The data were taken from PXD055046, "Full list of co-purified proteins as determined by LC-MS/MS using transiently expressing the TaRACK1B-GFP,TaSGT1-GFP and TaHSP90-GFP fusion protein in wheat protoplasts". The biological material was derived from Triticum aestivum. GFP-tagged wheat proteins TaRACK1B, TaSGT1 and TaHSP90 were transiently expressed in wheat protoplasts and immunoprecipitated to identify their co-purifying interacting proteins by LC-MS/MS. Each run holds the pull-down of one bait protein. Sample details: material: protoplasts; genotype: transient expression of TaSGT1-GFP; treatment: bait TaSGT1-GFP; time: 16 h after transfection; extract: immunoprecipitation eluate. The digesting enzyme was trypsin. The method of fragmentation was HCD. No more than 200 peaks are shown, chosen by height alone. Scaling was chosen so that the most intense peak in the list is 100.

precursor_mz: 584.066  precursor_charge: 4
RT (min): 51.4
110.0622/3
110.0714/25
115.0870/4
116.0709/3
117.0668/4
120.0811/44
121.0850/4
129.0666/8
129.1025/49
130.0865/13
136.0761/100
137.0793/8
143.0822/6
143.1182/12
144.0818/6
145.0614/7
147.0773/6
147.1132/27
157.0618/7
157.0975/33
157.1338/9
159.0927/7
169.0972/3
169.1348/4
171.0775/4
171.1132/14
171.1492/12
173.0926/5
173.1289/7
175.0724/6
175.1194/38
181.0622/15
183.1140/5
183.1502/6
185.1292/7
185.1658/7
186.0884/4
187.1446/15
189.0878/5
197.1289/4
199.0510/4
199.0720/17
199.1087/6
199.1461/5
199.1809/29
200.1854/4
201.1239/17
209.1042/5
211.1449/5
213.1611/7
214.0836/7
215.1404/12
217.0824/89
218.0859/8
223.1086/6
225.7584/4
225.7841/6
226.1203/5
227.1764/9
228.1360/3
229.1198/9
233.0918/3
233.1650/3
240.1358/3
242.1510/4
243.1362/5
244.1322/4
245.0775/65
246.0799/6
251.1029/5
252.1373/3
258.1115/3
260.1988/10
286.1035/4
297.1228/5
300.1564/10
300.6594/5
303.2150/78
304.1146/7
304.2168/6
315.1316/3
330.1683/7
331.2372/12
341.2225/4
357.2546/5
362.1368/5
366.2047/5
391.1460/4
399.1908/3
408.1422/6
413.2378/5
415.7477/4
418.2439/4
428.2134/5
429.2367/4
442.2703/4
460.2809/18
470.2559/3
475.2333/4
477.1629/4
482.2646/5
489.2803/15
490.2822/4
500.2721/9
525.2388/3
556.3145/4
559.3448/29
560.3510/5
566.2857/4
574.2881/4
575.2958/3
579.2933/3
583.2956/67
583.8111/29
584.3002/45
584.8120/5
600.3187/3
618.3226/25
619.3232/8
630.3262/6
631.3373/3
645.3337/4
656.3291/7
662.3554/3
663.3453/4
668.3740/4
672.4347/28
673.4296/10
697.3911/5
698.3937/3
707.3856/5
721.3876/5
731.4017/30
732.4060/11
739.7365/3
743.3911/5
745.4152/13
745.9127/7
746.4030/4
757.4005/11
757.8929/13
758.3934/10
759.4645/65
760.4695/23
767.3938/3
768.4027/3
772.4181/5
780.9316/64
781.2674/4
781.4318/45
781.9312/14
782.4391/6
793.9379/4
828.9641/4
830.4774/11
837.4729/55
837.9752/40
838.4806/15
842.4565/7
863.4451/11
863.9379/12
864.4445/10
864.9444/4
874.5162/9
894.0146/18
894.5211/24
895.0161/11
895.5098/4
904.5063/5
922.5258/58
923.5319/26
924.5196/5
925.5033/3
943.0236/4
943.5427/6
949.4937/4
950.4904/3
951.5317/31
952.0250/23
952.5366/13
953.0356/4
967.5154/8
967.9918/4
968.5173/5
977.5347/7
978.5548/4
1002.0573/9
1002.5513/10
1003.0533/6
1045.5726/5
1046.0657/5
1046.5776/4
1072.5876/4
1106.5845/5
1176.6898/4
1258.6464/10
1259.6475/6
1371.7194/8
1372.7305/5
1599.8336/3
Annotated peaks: immonium F at 120.0811, immonium F isotope at 121.0850, a2 at 129.1025, b2 at 157.0975, y1 at 175.1194, b3 at 244.1322, internal STD-H2O at 286.1035, y2 at 303.2150, internal STD at 304.1146, y2 isotope at 304.2168, internal TDL at 330.1683, y6++ at 366.2047, internal SSTD at 391.1460, internal DLIA at 413.2378, y7++ at 415.7477, y3 at 418.2439, y4 at 489.2803, y4 isotope at 490.2822, y5-H2O at 600.3187, y5 at 618.3226, y5 isotope at 619.3232, y17+++ at 668.3740, y18+++ at 697.3911, y6 at 731.4017, y6 isotope at 732.4060, b14-H2O++ at 743.3911, y12++ at 745.4152, y12++ isotope at 745.9127, y13-NH3++ at 772.4181, y13++ at 780.9316, y13++ isotope at 781.4318, y13++ 2nd isotope at 781.9312, y13++ 3rd isotope at 782.4391, y14-NH3++ at 828.9641, y7 at 830.4774, y14++ at 837.4729, y14++ isotope at 837.9752, y14++ 2nd isotope at 838.4806, y15++ at 894.0146, y15++ isotope at 894.5211, y15++ 2nd isotope at 895.0161, y15++ 3rd isotope at 895.5098, y16-NH3++ at 943.0236, b18-H2O++ at 949.4937, y16++ at 951.5317, y16++ isotope at 952.0250, y8 at 977.5347, y17++ at 1002.0573, y17++ isotope at 1002.5513, y17++ 2nd isotope at 1003.0533, y18++ at 1045.5726, y18++ isotope at 1046.0657, y9 at 1106.5845
Proposed sequence: VGSSTDLIAQRVEFVLEADKR (99%)
Intensity explained: 36%
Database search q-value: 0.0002
Precursor neutral mass: 2332.235 Da
Residues whose order the peaks leave open: V1-G2, Q10-V12
Probably co-isolated: DEYSLVEALK [z=2] - y1 at 147.1132, b2 at 245.0775, y2 at 260.1988, y3 at 331.2372, b3 at 408.1422, y4 at 460.2809, y5 at 559.3448, y6 at 672.4347, y7 at 759.4645, y8 at 922.5258